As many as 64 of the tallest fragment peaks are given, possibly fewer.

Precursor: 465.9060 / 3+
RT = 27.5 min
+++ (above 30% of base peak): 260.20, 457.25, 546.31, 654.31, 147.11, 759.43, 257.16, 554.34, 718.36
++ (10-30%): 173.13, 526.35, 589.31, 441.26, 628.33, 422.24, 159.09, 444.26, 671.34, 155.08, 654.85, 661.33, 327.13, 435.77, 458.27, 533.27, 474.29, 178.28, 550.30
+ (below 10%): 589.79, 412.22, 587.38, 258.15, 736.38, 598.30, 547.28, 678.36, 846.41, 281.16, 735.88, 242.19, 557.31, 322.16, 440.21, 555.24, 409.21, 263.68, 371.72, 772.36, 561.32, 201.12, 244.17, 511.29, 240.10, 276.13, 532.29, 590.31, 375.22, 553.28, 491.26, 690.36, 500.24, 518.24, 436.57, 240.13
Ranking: {"SLRTMEQQFQK": "99%"}
Mods: none; Formula: C59H98N18O19S; Backbone bonds with an ion: 7 of 10; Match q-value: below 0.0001; Observed mass: 1394.696 Da; Residues the ladder does not order: S1-L2, R3-T4, F9-Q10
Peak identities: 147.11: y1, 173.13: a2, 201.12: b2, 257.16: y2-H2O, 258.15: y2-NH3, 422.24: y3, 458.27: b4, 518.24: int RTME, 532.29: y4-H2O, 533.27: y4-NH3, 550.30: y4, 561.32: a5, 589.31: b5, 589.79: y9-NH3++, 598.30: y9++, 661.33: y5-NH3, 678.36: y5, 690.36: a6, 718.36: b6, 846.41: b7

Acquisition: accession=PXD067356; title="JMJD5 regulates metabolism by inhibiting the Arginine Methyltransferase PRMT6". Species in the dataset: Homo sapiens and Mus musculus. Enzyme used for proteolysis: trypsin. The instrument was Orbitrap Fusion Lumos, and the fragmentation method was HCD.